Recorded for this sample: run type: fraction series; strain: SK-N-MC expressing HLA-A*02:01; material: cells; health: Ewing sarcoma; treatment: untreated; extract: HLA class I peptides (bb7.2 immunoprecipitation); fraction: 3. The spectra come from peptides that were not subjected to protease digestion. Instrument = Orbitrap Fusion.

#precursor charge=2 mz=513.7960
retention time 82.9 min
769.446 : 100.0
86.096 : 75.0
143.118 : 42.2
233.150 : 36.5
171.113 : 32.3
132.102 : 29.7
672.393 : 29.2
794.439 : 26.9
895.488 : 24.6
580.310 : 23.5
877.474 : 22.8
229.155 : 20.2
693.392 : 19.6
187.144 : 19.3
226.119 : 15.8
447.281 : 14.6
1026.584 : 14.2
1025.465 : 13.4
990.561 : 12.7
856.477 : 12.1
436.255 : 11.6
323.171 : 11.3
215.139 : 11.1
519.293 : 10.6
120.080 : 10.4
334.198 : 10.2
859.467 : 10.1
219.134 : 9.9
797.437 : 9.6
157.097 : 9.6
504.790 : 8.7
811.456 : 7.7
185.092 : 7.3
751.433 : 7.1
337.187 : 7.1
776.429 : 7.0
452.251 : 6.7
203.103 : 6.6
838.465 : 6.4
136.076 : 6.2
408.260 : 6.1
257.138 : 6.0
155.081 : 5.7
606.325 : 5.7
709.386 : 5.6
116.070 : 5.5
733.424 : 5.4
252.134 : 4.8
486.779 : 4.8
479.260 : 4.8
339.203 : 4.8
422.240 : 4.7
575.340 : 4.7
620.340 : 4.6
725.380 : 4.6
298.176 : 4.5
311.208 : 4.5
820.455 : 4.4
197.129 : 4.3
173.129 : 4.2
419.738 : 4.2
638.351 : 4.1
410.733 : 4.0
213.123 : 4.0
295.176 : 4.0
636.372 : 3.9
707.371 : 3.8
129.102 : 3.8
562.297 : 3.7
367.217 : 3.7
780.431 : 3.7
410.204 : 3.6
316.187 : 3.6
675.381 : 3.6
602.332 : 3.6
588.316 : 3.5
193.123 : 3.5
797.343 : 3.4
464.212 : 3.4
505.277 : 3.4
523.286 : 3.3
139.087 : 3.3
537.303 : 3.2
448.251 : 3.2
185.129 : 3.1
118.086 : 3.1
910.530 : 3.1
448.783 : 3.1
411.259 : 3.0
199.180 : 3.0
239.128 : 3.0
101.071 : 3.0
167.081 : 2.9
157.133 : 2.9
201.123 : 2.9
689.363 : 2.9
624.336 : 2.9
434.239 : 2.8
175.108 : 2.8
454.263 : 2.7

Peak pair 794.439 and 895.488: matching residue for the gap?
With a residue mass of 101.048, threonine (T) matches the gap of 101.049.

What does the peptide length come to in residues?
The peptide has 11 residues.

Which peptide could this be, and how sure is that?
GLSPPGALTTL (confidence 0.98)

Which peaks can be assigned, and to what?
132.10: y1+
233.15: y2+
334.20: y3+
447.28: y4+
575.34: y6+
672.39: y7+
769.45: y8+
856.48: y9+
171.11: b2+
452.25: b5+
580.31: b7+
693.39: b8+
794.44: b9+
895.49: b10+
215.14: y2-H2O+
316.19: y3-H2O+
751.43: y8-H2O+
838.47: y9-H2O+
337.19: b4-H2O+
434.24: b5-H2O+
562.30: b7-H2O+
675.38: b8-H2O+
776.43: b9-H2O+
877.47: b10-H2O+
143.12: a2+
504.79: parent-H2O++
505.28: parent-NH3++
1026.58: parent+
155.08: int(PG)
157.10: int(SP-CO)
157.13: int(AL-CO)
167.08: int(SP-H2O)
173.13: int(LS-CO)
175.11: int(TT-CO)
185.09: int(SP)
185.13: int(AL)
201.12: int(LS)
203.10: int(TT)
226.12: int(PGA)
252.13: int(PPG)
298.18: int(LSP)
323.17: int(PPGA)
339.20: int(PGAL)
436.26: int(PPGAL)
537.30: int(PPGALT)
86.10: L/I immonium

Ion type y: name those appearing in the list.
y1, y2, y3, y4, y6, y7, y8 and y9.

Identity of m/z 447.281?
Ion: y4+. m/z: 447.281. Corresponds to the last 4 residues (LTTL), charge 1+.